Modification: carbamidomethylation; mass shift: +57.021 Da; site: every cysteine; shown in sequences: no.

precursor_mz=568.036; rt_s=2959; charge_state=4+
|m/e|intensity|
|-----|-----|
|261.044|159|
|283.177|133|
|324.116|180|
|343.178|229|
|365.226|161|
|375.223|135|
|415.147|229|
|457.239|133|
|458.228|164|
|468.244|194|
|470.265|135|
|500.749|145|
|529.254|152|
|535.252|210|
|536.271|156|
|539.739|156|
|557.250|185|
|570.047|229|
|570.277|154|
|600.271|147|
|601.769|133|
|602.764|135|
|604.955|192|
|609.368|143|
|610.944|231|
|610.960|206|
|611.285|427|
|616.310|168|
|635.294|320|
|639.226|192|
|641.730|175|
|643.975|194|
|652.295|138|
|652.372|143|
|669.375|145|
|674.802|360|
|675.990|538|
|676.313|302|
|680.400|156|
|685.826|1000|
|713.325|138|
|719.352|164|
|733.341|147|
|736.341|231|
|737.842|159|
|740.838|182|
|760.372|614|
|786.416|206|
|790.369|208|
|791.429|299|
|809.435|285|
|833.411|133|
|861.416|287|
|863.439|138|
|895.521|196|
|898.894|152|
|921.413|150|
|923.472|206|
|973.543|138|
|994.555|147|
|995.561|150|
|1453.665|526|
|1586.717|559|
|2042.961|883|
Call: LLN[Deamidated]VKDNTTGVDHTWNGVER
ID confidence: low
Also possible: LLNVKDN[Deamidated]TTGVDHTWNGVER, very low; LLNVKDNTTGVDHTWNGVER as its M+1 isotope, very low
Measured neutral mass: 2268.115 Da
Annotated peaks, taking the likeliest candidate:
457.24: int. VKDN
529.25: y14 3+
557.25: y9 2+
635.29: y11 2+
685.83: y12 2+
719.35: y19 3+
736.34: y13 2+
760.37: y6
861.42: y7
1453.67: y13-H2O
2042.96: y18

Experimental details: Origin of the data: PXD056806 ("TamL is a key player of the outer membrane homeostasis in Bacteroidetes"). The sample was obtained from Flavobacterium johnsoniae. The sample: medium: CYE medium. The peptides come from proteins digested with trypsin. Spectrometer: timsTOF Pro.